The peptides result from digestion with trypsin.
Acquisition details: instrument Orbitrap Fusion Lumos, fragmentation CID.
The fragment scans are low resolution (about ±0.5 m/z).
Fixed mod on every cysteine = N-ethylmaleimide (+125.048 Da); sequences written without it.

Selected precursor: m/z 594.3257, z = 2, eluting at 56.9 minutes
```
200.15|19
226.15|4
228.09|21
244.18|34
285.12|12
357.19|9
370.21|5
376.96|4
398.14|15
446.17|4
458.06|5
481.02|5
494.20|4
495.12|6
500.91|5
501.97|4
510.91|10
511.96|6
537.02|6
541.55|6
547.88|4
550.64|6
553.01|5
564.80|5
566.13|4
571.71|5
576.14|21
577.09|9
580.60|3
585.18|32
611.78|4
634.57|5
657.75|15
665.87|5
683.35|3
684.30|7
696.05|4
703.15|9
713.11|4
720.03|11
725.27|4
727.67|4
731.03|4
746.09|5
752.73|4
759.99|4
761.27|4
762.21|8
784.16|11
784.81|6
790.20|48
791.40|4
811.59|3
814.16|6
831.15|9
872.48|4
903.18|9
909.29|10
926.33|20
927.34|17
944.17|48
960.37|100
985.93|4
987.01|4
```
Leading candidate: NIGISNMTIPK
Est. probability: 0.99
Chemical formula: C51H90N14O16S
Calculated monoisotopic mass: 1186.6380 Da
Precursor error: -1.0 ppm
Intensity explained: 59%
Neutral mass: 1186.637 Da
Peak labels:
200.15 → a2
228.09 → b2
244.18 → y2
285.12 → b3
357.19 → y3
370.21 → a4
398.14 → b4
458.06 → y4
585.18 → prec-H2O++
703.15 → y6
713.11 → b7-NH3
790.20 → y7
814.16 → b8-NH3
831.15 → b8
903.18 → y8
926.33 → b9-H2O
944.17 → b9
960.37 → y9